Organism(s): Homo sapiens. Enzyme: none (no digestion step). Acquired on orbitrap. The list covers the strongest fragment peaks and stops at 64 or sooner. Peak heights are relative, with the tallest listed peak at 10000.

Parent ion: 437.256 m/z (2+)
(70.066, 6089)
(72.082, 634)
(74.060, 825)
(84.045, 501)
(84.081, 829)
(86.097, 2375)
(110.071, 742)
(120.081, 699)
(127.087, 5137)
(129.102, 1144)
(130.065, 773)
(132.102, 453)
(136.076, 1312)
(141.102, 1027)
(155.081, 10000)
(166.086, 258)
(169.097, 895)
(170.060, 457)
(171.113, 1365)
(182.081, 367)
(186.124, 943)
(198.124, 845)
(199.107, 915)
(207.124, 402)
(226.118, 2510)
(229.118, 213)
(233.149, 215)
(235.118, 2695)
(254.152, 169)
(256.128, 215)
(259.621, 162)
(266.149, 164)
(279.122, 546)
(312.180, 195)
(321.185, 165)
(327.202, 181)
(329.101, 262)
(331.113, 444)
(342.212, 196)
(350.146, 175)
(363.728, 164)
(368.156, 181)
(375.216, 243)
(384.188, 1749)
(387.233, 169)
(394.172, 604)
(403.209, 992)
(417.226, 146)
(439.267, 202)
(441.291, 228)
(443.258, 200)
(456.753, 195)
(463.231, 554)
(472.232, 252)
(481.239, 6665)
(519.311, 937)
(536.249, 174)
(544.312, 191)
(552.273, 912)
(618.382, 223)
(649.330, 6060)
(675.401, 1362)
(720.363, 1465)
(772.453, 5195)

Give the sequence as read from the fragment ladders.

A precursor at m/z 437.256 with charge 2+ means a neutral mass of 872.497 Da.

For the y series, read from the C-terminus and start from water plus a proton (19.018):
y1 132.102: +113.084 = L/I
y2 233.149: +101.047 = T
y? 519.311: +286.162 = an open gap
y? 618.382: +99.071 = V
y? 675.401: +57.019 = G
y? 772.453: +97.052 = P
End of the y ladder to MH+: 101.05 = T

b series (read from the N-terminus; start 1.007, a proton):
b2 199.107: +198.100 = a gap consistent with P + T
b3 256.128: +57.021 = G

Result: TPGV(286.162 Da)TL, incomplete where a mass is shown. L stands for leucine or isoleucine, which have the same mass.

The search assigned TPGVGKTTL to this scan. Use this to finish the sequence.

- GKT: calculated 286.164, observed 286.162
The whole peptide comes to 872.497 Da, against 872.497 measured.

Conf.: 99%
What each peak is:
132.10	y1
233.15	y2
519.31	y5
618.38	y6
675.40	y7
772.45	y8
199.11	b2
256.13	b3
321.19	b7(2+)
312.18	b7-18(2+)
74.06	a1
171.11	a2
342.21	internal GVGK
439.27	internal PGVGK
70.07	P immonium
72.08	V immonium
84.08	K-17 immonium
86.10	L/I immonium